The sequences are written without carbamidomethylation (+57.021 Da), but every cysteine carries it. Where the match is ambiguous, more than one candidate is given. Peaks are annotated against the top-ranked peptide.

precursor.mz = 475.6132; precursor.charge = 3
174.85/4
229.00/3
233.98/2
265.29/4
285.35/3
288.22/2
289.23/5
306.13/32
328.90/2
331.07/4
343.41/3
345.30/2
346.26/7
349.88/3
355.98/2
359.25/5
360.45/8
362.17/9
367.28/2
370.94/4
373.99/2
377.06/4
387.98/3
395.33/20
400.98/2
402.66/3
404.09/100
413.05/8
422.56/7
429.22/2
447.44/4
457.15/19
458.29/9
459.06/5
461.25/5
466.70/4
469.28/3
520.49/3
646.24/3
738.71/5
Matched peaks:
- y2 +NR, 289.23
- y3 +A, 360.45
- y4 +P, 457.15
- b3 +LSS, 288.22
- b6(2+) +PKP, 306.13
Proposed peptides:
- LSSPKPK(+15.99)TLPANR | 98%
Modified residues: oxidation on K7
Monoisotopic mass: 1423.8147 Da
Explained intensity: 21%
Bonds covered: 5 of 12

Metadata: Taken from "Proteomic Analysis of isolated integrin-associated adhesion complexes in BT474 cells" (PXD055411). The biological source of the sample is Homo sapiens. Measurements were performed with LTQ FT as the instrument. Fragment masses are of low resolution, good to about 0.5 m/z.